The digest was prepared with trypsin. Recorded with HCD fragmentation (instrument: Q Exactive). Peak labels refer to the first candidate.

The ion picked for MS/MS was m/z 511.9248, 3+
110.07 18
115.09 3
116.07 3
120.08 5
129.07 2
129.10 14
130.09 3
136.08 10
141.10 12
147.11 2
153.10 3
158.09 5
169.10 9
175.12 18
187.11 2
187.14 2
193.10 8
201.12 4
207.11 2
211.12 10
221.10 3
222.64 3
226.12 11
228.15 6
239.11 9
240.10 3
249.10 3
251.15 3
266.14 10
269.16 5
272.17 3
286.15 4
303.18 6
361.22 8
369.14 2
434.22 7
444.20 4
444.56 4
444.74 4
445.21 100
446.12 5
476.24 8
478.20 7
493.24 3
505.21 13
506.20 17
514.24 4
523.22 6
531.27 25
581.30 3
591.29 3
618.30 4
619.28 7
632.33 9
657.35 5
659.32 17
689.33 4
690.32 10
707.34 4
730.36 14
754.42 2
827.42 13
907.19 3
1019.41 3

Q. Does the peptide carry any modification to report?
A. No reportable modification.

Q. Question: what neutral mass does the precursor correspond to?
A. The expression (m/z − 1.00728) × 3 evaluates to 1532.753 Da.

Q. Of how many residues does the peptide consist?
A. It contains 14 residues.

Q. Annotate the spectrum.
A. 175.12 is y1 +R | 303.18 is y2 +Q | 434.22 is y3 +M | 531.27 is y4 +P | 266.14 is y4++ | 659.32 is y6 +GA | 730.36 is y7 +A | 827.42 is y8 +P | 523.22 is b4 | 707.34 is b6 +LA | 158.09 is y1-NH3 | 286.15 is y2-NH3 | 514.24 is y4-NH3 | 239.11 is b2-H2O | 240.10 is b2-NH3 | 369.14 is b3-NH3 | 505.21 is b4-H2O | 506.20 is b4-NH3 | 618.30 is b5-H2O | 619.28 is b5-NH3 | 689.33 is b6-H2O | 690.32 is b6-NH3 | 493.24 is b10-H2O++ | 129.07 is internal-AG | 141.10 is internal-AP-CO | 169.10 is internal-AP | 226.12 is internal-PAG | 251.15 is internal-HL | 110.07 is imm H

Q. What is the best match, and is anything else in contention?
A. {"QQEHLAPAGAPMQR": 0.99}

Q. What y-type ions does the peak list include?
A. y1, y2, y3, y4, y6, y7 and y8.

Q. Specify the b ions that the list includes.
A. b4 and b6.

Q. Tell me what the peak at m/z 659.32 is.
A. Peak at m/z 659.32, assigned y6: the last 6 residues (GAPMQR), charge 1+.

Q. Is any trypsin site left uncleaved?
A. None present.